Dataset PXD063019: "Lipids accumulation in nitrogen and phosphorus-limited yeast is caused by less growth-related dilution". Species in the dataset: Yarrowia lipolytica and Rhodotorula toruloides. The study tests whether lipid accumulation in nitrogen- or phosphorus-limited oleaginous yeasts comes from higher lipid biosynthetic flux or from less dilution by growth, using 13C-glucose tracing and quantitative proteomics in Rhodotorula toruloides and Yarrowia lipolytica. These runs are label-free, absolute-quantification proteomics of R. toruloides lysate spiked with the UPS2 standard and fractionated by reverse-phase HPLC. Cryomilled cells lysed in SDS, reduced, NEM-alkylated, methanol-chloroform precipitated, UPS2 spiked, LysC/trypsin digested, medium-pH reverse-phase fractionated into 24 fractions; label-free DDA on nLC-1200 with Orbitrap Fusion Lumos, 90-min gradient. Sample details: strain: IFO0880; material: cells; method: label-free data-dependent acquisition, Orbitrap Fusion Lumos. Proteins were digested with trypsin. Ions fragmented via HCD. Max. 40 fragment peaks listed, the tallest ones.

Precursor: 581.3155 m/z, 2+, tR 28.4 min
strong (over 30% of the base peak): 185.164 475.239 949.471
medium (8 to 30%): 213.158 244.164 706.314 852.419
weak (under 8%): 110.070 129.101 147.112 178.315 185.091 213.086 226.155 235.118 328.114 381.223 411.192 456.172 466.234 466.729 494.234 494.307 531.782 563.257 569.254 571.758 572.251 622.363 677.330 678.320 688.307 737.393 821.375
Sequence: VIPDDQIHPK - almost certain, 99%
Error: -2.2 ppm
Bond coverage: 9 of 9
Measured neutral mass: 1160.616 Da
Residues whose order the peaks leave open: none
Fragment matches:
147.112 → y1
244.164 → y2
381.223 → y3
494.307 → y4
622.363 → y5
737.393 → y6
852.419 → y7
949.471 → y8
475.239 → y8^2+
531.782 → y9^2+
213.158 → b2
129.101 → y1-H2O
226.155 → y2-H2O
466.234 → y8-H2O^2+
466.729 → y8-NH3^2+
185.164 → a2
185.091 → internal PD-CO
213.086 → internal PD
235.118 → internal HP
328.114 → internal PDD
456.172 → internal PDDQ
494.234 → internal DQIH
569.254 → internal PDDQI
706.314 → internal PDDQIH
110.070 → imm H